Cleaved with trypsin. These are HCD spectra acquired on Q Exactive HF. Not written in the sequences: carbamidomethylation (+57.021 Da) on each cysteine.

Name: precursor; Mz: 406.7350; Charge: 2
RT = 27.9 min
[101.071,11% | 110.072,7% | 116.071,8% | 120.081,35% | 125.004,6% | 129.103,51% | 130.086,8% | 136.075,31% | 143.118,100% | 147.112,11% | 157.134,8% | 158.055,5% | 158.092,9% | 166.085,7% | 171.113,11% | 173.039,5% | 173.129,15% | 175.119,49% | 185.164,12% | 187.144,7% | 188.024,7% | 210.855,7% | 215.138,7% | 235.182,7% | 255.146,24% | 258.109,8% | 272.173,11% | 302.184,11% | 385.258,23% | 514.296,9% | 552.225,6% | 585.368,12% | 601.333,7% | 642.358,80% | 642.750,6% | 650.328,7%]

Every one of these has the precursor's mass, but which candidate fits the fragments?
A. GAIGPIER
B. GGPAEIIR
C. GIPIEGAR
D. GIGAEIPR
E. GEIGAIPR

It's D: GIGAEIPR.

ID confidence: 99%
Ions assigned: 175.119 -> y1; 272.173 -> y2; 385.258 -> y3; 514.296 -> y4; 642.358 -> y6; 171.113 -> b2; 158.092 -> y1-17; 255.146 -> y2-17; 143.118 -> a2; 258.109 -> internal GAE